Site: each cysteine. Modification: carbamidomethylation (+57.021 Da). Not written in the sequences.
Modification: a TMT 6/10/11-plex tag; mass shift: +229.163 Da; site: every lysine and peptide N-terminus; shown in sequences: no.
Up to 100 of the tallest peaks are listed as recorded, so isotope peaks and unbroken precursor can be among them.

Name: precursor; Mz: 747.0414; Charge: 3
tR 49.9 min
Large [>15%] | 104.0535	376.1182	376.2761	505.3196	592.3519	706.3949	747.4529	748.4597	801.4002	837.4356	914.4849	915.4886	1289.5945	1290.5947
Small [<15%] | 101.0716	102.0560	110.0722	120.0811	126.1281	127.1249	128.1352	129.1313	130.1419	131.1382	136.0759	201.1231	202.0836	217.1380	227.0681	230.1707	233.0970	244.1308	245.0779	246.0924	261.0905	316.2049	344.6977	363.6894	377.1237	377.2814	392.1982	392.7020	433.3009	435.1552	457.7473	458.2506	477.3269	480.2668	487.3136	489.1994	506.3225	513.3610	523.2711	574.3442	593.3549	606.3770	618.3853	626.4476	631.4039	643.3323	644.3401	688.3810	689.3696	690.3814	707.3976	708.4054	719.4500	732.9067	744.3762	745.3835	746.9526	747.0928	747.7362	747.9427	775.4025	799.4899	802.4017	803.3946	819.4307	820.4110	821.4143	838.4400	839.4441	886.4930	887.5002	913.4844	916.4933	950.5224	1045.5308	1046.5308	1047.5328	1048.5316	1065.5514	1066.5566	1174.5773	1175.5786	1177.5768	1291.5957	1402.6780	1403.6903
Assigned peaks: Imm-E (102.0560), Imm-M (104.0535), tag reporter (126.1281), tag reporter (127.1249), tag reporter (128.1352), tag reporter (129.1313), tag reporter (130.1419), tag reporter (131.1382), Imm-Y (136.0759), int. NS (202.0836), int. ED-H2O (227.0681), whole tag (230.1707), int. ME-CO (233.0970), int. ED (245.0779), int. MN (246.0924), int. ME (261.0905), y4-H2O++ (344.6977), int. MED (376.1182), y1+ (376.2761), int. MED M+1 (377.1237), y1+ M+1 (377.2814), b2+ (480.2668), y2-H2O+ (487.3136), int. IMED (489.1994), y2+ (505.3196), y2+ M+1 (506.3225), y3-H2O+ (574.3442), y3+ (592.3519), y3+ M+1 (593.3549), b3+ (643.3323), b3+ M+1 (644.3401), y4-H2O+ (688.3810), y4-NH3+ (689.3696), y4+ (706.3949), y4+ M+1 (707.3976), y4+ M+2 (708.4054), b4+ (744.3762), b4+ M+1 (745.3835), b5+ (801.4002), b5+ M+1 (802.4017), y5-H2O+ (819.4307), y5-NH3+ (820.4110), y5-NH3+ M+1 (821.4143), y5+ (837.4356), y5+ M+1 (838.4400), y5+ M+2 (839.4441), a6+ (886.4930), a6+ M+1 (887.5002), b6+ (914.4849), b6+ M+1 (915.4886), b6+ M+2 (916.4933), y6+ (950.5224), b7+ (1045.5308), b7+ M+1 (1046.5308), b7+ M+2 (1047.5328), y7-NH3+ (1048.5316), y7+ (1065.5514), y7+ M+1 (1066.5566), b8+ (1174.5773), b8+ M+1 (1175.5786), b9+ (1289.5945), b9+ M+1 (1290.5947), b9+ M+2 (1291.5957), b10+ (1402.6780), b10+ M+1 (1403.6903)
Top candidate: SYYTGIMEDIMNSEK
Match confidence: 0.99
Modified residues: only the fixed ones
Precursor mass error: +3.1 ppm
Bonds covered: 13 of 14
Neutral mass: 2238.102 Da

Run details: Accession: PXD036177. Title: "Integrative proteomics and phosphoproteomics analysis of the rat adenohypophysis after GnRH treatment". Organism: Rattus norvegicus. Sample conditions: material: adenohypophysis; multiplexed conditions: negative control and GnRH (gonadorelin) treated. The enzyme used for digestion was trypsin. Peptides were fragmented with HCD and the spectra were recorded on Q Exactive HF.